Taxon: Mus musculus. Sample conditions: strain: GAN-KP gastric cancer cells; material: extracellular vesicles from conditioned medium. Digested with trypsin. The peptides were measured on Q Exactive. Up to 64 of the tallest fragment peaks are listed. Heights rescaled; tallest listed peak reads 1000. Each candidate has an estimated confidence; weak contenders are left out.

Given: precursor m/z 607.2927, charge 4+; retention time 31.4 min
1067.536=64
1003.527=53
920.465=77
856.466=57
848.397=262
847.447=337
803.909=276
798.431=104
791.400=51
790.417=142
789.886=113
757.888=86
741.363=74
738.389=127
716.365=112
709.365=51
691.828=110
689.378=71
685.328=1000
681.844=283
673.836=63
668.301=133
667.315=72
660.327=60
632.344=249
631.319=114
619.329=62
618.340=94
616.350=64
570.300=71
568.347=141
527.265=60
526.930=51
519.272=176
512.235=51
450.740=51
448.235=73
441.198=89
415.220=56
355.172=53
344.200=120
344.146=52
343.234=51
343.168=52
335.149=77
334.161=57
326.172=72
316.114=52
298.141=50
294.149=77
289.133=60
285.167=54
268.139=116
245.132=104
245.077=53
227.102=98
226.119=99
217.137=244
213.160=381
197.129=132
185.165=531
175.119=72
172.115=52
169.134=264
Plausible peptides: {"QRSPTDYPVEDAFC(cam)KPQLM(ox)K": "99%"}
Chemical formula: C105H164N28O34S2
Error: +0.4 ppm
Share of listed intensity explained: 42%
Backbone bonds with an ion: 10 of 19
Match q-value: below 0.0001
Source protein: Retinoic acid-induced protein 3 (Gprc5a, Q8BHL4)
Residues: 273-292
Measured neutral mass: 2425.142 Da
Residues whose order the peaks leave open: Q1-R2, S3-T5, E10-A12, C14-K15, P16-L18, M19-K20
Explained peaks: 685.328 is b6+, 848.397 is b7+, 632.344 is y5+, 568.347 is y5-CH4SO+, 668.301 is b6-NH3+, 268.139 is b2-NH3+, 789.886 is y13++, 691.828 is y11++, 441.198 is int PVED, 757.888 is y13-CH4SO++, 920.465 is y7+, 294.149 is y2+, 741.363 is y12++, 667.315 is b6-H2O+, 326.172 is int PVE, 570.300 is b5+, 1067.536 is y8+, 527.265 is y13+++ 13C, 856.466 is y7-CH4SO+, 334.161 is b6-H2O++, 285.167 is b2+, 355.172 is b3-NH3+, 344.146 is int VED, 316.114 is int EDA, 343.168 is b6++, 343.234 is y3-CH4SO+, 512.235 is int PVEDA, 526.930 is y13+++, 709.365 is y12-CH4SO++